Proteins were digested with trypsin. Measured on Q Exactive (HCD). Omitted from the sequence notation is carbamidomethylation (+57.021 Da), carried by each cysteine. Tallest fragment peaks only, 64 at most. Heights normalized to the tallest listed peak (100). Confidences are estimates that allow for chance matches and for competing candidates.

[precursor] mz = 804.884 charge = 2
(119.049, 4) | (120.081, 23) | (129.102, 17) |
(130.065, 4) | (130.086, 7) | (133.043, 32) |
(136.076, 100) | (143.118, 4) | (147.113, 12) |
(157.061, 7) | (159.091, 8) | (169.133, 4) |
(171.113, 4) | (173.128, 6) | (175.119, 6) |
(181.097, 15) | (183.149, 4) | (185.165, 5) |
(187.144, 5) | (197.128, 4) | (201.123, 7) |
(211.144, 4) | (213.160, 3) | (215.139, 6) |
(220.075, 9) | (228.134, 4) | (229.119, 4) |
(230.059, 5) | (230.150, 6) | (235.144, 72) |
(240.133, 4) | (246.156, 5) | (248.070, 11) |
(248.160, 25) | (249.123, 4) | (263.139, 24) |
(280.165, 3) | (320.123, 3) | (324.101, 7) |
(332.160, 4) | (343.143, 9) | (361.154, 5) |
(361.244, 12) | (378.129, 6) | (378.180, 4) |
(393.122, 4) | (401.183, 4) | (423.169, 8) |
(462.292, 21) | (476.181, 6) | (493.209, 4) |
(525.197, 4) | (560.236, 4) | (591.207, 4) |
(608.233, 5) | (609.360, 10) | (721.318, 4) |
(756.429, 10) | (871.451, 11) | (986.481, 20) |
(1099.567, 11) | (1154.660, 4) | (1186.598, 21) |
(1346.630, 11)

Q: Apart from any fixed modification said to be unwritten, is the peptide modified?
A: The answer is no.

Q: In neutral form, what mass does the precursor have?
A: 1607.753 Da, where the mass equals 2 times (m/z − 1.00728).

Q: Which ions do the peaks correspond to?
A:
147.113: y1
248.160: y2
361.244: y3
462.292: y4
609.360: y5
756.429: y6
871.451: y7
986.481: y8
1099.567: y9
1186.598: y10
1346.630: y11
263.139: b2
423.169: b3
129.102: y1-H2O
130.086: y1-NH3
230.150: y2-H2O
235.144: a2
173.128: int. SL-CO
187.144: int. TI-CO
197.128: int. TI-H2O
201.123: int. SL
215.139: int. TI
220.075: int. CS-CO
229.119: int. LD
230.059: int. CS-H2O
248.070: int. CS
249.123: int. FT
324.101: int. YC
343.143: int. CSL-H2O
361.154: int. CSL
378.129: int. DDF
476.181: int. CSLD
525.197: int. DDFF
120.081: Imm-F
133.043: Imm-C(cam)
136.076: Imm-Y

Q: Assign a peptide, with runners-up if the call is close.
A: VYCSLDDFFTITK
Chance of being right: 99%

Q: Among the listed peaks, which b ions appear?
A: b2 and b3.

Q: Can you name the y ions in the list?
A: y1, y2, y3, y4, y5, y6, y7, y8, y9, y10 and y11.

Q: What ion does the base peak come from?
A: Peak m/z 136.076 -> Imm-Y: the immonium ion of tyrosine.